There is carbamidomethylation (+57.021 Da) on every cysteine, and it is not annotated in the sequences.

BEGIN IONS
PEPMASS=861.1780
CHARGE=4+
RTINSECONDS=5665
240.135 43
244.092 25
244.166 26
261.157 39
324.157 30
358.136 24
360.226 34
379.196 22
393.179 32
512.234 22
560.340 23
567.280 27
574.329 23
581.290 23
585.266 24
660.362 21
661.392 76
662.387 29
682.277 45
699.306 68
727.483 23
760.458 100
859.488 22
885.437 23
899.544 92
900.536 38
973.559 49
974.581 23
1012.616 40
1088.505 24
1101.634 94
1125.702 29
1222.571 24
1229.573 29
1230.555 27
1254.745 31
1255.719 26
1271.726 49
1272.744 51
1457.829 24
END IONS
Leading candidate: DQGGINNPPESLVFDGENTWGIGANVVTSLVNK (90%)
Calculated mass: 3440.6848 Da; Mass error: -0.6 ppm; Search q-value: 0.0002; Neutral mass: 3440.683 Da
Annotation: {"y7": 760.458, "y11": 1101.634, "y6": 661.392, "b7": 699.306, "y9": 973.559, "y13": 1271.726, "b7-NH3": 682.277, "y2": 261.157, "y3": 360.226, "internal PPE": 324.157, "b2": 244.092, "b4": 358.136, "b6": 585.266, "y14": 1457.829, "b12": 1222.571, "y5": 560.340}

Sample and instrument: Protease: trypsin. Ions fragmented via HCD.